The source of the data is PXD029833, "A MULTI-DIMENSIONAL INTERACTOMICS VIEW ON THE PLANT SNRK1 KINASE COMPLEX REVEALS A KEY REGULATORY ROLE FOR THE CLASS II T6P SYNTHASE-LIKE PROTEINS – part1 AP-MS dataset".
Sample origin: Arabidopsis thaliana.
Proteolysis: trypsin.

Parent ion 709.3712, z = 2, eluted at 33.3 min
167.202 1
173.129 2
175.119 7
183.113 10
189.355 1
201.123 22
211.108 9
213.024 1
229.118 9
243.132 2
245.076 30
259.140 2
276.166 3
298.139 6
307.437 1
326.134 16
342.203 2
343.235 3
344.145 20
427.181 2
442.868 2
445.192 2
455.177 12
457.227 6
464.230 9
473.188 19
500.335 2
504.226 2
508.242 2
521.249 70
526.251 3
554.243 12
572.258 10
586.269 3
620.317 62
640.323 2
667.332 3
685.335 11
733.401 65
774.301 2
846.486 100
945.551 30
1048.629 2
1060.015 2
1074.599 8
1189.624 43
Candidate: EVDEVLLVGGMTR - secure
Intensity explained: 92%
Bond coverage: 10 of 12
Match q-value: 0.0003
Interpreted peaks: 175.12: y1 | 201.12: a2 | 211.11: b2-H2O | 229.12: b2 | 245.08: internal DE | 259.14: y2-NH3 | 276.17: y2 | 326.13: b3-H2O | 342.20: internal EVL | 344.15: b3 | 445.19: a4 | 455.18: b4-H2O | 457.23: internal DEVL | 464.23: y4 | 473.19: b4 | 504.23: y5-NH3 | 521.25: y5 | 554.24: b5-H2O | 572.26: b5 | 620.32: y6 | 667.33: b6-H2O | 685.34: b6 | 733.40: y7 | 846.49: y8 | 945.55: y9 | 1074.60: y10 | 1189.62: y11